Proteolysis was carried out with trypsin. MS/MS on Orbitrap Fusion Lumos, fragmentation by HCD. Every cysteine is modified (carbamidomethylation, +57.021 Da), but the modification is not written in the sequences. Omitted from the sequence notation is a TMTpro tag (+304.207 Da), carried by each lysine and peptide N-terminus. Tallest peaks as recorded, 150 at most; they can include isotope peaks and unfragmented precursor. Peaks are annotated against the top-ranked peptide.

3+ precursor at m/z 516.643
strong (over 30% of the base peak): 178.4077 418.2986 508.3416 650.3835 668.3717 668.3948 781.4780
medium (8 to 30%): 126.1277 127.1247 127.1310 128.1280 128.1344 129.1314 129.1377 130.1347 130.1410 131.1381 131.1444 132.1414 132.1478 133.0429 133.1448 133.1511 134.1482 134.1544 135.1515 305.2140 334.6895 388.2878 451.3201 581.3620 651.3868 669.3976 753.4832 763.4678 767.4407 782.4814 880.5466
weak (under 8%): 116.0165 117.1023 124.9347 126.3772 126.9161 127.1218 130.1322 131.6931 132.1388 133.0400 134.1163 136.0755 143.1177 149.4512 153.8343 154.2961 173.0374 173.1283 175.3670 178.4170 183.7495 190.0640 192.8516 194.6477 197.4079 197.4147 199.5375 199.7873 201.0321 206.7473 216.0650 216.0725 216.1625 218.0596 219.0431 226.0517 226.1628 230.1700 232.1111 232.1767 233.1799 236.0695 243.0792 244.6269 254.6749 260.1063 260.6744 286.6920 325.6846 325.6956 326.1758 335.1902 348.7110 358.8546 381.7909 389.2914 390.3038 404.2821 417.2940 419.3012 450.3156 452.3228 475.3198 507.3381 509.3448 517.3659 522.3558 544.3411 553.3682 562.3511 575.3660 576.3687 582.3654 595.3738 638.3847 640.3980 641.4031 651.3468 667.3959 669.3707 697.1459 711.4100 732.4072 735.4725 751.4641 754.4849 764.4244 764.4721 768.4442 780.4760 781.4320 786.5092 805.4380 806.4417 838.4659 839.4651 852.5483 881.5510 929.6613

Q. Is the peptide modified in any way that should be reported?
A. No modification to report.

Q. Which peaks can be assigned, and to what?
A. 451.3201 y1 +K, 226.1628 y1(2+), 508.3416 y2 +G, 254.6749 y2(2+), 668.3717 y3 +C, 334.6895 y3(2+), 767.4407 y4 +V, 418.2986 b1 +L, 581.3620 b2 +Y, 668.3948 b3 +S, 781.4780 b4 +I, 880.5466 b5 +V, 651.3468 y3-NH3, 326.1758 y3-NH3(2+), 650.3835 b3-H2O, 763.4678 b4-H2O, 390.3038 a1, 553.3682 a2, 640.3980 a3, 753.4832 a4, 852.5483 a5, 190.0640 internal-CG-CO, 218.0596 internal-CG, 232.1111 internal-VC-CO, 260.1063 internal-VC, 133.0429 immonium C(cam), 136.0755 immonium Y, 305.2140 whole tag, 126.1277 tag reporter, 127.1218 tag reporter, 127.1247 tag reporter, 127.1310 tag reporter, 128.1280 tag reporter, 128.1344 tag reporter, 129.1314 tag reporter, 129.1377 tag reporter, 130.1322 tag reporter, 130.1347 tag reporter, 130.1410 tag reporter, 131.1381 tag reporter, 131.1444 tag reporter, 132.1388 tag reporter, 132.1414 tag reporter, 132.1478 tag reporter, 133.1448 tag reporter, 133.1511 tag reporter, 134.1482 tag reporter, 134.1544 tag reporter, 135.1515 tag reporter, 335.1902 y3(2+) 13C, 419.3012 b1 13C, 452.3228 y1 13C, 509.3448 y2 13C, 582.3654 b2 13C, 641.4031 a3 13C, 651.3868 b3-H2O 13C, 669.3707 y3 13C, 669.3976 b3 13C, 754.4849 a4 13C, 764.4721 b4-H2O 13C, 768.4442 y4 13C, 782.4814 b4 13C, 881.5510 b5 13C

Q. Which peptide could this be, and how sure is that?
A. LYSIVCGK, probability 0.99

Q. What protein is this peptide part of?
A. Tumor necrosis factor receptor superfamily member 1A (TNFRSF1A, P19438), residues 243 to 250.